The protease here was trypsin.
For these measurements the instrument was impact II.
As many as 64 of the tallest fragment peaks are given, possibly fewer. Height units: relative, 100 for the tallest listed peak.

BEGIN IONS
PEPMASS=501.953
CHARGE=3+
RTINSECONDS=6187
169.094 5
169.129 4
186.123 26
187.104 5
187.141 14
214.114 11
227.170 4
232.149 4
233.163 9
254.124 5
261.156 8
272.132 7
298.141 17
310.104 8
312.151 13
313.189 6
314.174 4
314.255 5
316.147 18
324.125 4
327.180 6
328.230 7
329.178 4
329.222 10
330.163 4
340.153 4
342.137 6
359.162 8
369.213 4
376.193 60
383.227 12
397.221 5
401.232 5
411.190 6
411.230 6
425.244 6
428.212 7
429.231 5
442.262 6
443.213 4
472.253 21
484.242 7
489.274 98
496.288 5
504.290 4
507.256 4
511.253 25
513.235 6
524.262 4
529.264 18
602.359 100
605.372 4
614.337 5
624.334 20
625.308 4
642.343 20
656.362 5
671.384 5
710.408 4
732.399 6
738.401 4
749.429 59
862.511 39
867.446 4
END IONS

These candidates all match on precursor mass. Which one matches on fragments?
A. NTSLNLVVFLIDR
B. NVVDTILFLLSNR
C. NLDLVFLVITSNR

NVVDTILFLLSNR, labeled B. How many b and y ions does each candidate match? 0 for A, 9 for B and 1 for C.

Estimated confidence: confident, 99%
Marked peaks: 602.36: y5, 489.27: y4, 376.19: y3, 749.43: y6, 862.51: y7, 186.12: a2, 511.25: b5-H2O, 472.25: y4-NH3, 624.33: b6-H2O, 642.34: b6, 529.26: b5, 316.15: int. VDT, 298.14: int. VDT-H2O, 359.16: y3-NH3, 428.21: b4, 272.13: y2-NH3, 732.40: y6-NH3, 411.19: b4-NH3, 313.19: b3, 429.23: int. VDTI, 738.40: b7-NH3, 625.31: b6-NH3, 330.16: int. DTI